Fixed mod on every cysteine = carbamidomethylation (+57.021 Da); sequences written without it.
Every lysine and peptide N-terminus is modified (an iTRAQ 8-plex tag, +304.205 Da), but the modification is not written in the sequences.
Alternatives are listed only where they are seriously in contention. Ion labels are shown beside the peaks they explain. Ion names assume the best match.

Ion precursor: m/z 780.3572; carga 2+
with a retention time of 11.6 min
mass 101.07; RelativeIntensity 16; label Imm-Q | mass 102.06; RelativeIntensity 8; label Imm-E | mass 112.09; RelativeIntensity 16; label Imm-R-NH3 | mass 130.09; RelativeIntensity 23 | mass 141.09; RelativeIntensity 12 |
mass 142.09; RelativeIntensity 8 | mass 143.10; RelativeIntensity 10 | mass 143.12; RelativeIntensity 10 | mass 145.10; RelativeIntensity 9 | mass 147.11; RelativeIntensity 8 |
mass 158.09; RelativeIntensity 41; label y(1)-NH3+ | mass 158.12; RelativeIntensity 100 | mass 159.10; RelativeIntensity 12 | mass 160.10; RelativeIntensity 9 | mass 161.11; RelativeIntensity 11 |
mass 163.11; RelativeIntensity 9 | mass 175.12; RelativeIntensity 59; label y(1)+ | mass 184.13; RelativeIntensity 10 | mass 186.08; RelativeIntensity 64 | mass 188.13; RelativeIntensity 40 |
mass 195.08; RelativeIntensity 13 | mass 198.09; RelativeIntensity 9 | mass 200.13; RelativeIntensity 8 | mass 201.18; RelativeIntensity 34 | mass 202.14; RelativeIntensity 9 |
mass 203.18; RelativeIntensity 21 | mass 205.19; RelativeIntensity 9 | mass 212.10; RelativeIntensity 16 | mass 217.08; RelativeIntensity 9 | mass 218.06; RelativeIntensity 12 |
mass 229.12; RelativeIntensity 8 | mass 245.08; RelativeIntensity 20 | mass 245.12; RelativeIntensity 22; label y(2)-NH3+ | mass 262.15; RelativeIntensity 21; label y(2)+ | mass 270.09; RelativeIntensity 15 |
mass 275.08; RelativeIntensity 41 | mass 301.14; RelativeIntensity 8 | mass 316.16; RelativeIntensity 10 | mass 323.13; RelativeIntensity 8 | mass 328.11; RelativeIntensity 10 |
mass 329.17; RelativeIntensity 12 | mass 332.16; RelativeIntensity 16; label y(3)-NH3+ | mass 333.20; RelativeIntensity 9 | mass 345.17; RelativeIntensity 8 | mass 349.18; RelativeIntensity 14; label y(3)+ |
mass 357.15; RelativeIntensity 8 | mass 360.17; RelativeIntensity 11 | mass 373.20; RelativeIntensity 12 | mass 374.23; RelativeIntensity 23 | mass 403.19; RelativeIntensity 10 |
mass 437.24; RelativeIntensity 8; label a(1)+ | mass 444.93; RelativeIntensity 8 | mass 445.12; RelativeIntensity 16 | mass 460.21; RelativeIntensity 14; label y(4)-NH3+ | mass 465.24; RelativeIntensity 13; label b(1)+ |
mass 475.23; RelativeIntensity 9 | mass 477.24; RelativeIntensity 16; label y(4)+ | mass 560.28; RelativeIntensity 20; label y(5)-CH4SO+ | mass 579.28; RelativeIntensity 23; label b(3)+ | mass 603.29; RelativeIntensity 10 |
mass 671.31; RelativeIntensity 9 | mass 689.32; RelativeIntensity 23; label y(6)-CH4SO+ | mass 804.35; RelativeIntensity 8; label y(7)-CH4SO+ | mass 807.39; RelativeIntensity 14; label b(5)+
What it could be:
1. CGGIDEM(+15.99)QSSR: very strong
Calculated mass: 1558.7022 Da | Mass error: -1.5 ppm | Observed mass: 1558.700 Da | Order not fixed by the main ion series: I4-D5, E6-M7

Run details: The material is from Rattus rattus. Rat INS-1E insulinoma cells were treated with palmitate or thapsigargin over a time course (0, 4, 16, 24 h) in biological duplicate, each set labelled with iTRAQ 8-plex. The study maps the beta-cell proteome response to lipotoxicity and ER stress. Sample conditions: material: INS-1E insulinoma cells; strain: INS-1E. enzyme=trypsin. Which instrument and fragmentation? LTQ Orbitrap Velos and HCD.